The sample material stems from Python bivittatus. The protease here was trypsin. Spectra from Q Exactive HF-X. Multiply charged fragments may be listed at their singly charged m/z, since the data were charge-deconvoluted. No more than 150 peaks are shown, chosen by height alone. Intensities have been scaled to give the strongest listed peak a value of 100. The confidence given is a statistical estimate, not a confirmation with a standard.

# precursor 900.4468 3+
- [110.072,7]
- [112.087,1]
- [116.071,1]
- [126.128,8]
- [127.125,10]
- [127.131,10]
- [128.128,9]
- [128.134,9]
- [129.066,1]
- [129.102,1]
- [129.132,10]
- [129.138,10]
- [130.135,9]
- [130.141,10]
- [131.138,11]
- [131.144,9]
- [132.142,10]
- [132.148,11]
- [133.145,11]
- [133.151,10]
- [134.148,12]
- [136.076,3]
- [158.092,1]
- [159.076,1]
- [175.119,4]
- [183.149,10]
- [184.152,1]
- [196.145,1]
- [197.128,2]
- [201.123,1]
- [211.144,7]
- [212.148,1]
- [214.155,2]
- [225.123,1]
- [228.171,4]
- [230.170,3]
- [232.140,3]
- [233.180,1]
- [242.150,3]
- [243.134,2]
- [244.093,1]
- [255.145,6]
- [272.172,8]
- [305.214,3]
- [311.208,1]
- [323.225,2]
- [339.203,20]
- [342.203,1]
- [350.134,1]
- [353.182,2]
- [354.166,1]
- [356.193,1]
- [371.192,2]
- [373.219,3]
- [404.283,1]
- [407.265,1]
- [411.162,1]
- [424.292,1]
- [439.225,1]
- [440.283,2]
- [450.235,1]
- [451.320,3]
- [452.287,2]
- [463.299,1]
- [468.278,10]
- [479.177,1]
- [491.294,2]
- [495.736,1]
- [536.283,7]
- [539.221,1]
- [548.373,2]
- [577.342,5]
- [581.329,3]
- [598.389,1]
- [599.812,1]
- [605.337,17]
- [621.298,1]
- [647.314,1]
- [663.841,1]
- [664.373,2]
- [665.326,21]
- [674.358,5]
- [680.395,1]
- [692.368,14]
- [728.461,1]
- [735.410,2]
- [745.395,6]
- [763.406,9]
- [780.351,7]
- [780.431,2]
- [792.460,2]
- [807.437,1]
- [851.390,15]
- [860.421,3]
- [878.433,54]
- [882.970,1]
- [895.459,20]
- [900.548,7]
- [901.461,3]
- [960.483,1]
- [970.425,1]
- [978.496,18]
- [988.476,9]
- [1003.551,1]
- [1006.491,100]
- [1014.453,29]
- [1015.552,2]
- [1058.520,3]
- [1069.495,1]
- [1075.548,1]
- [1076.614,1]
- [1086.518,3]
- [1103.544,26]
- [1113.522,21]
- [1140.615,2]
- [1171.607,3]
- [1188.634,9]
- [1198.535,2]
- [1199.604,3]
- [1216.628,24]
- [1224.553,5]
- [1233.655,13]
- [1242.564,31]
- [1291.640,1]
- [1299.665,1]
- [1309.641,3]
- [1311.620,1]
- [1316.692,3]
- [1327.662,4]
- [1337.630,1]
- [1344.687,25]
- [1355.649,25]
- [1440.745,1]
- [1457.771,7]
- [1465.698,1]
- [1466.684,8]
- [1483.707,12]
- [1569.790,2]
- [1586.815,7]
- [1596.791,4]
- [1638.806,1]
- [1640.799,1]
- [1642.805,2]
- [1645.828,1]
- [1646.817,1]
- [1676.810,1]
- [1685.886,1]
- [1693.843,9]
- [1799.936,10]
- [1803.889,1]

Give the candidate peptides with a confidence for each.
(+304.21)-YHSADQPLQIEVYADEYTPR
Estimated confidence: 99%

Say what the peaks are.
| m/z | ion |
|---|---|
| 1006.491 | b6 |
| 878.433 | b5 |
| 1242.564 | y10 |
| 1014.453 | y8 |
| 1103.544 | b7 |
| 1344.687 | b9 |
| 1355.649 | y11 |
| 1216.628 | b8 |
| 665.326 | y5 |
| 1113.522 | y9 |
| 339.203 | int(QPL) |
| 978.496 | a6 |
| 605.337 | b2 |
| 851.390 | y7 |
| 692.368 | b3 |
| 134.148 | reporter ion |
| 1483.707 | y12 |
| 131.138 | reporter ion |
| 133.145 | reporter ion |
| 132.148 | reporter ion |
| 183.149 | int(PL-28) |
| 129.132 | reporter ion |
| 468.278 | b1 |
| 132.142 | reporter ion |
| 127.125 | reporter ion |
| 133.151 | reporter ion |
| 129.138 | reporter ion |
| 127.131 | reporter ion |
| 130.141 | reporter ion |
| 131.144 | reporter ion |
| 1188.634 | a8 |
| 130.135 | reporter ion |
| 128.134 | reporter ion |
| 128.128 | reporter ion |
| 988.476 | b6-18 |
| 763.406 | b4 |
| 1693.843 | y14 |
| 126.128 | reporter ion |
| 1466.684 | y12-17 |
| 272.172 | y2 |
| 780.351 | y6 |
| 1586.815 | b11 |
| 211.144 | int(PL) |
| 536.283 | y4 |
| 1457.771 | b10 |
| 110.072 | imm(H) |
| 255.145 | y2-17 |
| 745.395 | b4-18 |
| 1224.553 | y10-18 |
| 674.358 | b3-18 |
| 577.342 | a2 |
| 1596.791 | y13 |
| 175.119 | y1 |
| 1327.662 | b9-17 |
| 860.421 | b5-18 |
| 242.150 | int(LQ) |
| 1316.692 | a9 |
| 305.214 | whole tag |
| 1086.518 | b7-17 |
| 136.076 | imm(Y) |
| 1199.604 | b8-17 |
| 373.219 | y3 |
| 581.329 | int(PLQIE) |
| 664.373 | a3 |
| 243.134 | int(IE) |
| 214.155 | int(LQ-28) |
| 735.410 | a4 |
| 452.287 | int(PLQI) |
| 440.283 | a1 |
| 1569.790 | b11-17 |
| 353.182 | int(QIE-18) |
| 371.192 | int(QIE) |
| 244.093 | int(DQ) |
| 647.314 | y5-18 |
| 1440.745 | b10-17 |
| 356.193 | y3-17 |
| 1676.810 | y14-17 |
| 1075.548 | a7 |
| 479.177 | int(YADE) |
| 1465.698 | y12-18 |
| 184.152 | int(PL-28) isotope |
| 599.812 | b8-18^2 |
| 680.395 | int(PLQIEV) |
| 1685.886 | b12 |
| 225.123 | int(IE-18) |
| 159.076 | int(SA) |
| 411.162 | int(HSAD) |
| 212.148 | int(PL) isotope |
| 350.134 | int(YAD) |
| 1803.889 | y15-18 |
| 342.203 | int(IEV) |
| 663.841 | b9-18^2 |
| 112.087 | imm(R-17) |
| 1337.630 | y11-18 |
| 158.092 | y1-17 |

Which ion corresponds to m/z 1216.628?
m/z 1216.628 is due to b8, that is, the first 8 residues (YHSADQPL), charge 1+.

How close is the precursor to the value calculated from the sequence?
Referenced to the computed m/z of 900.4473, the error is -0.5 ppm.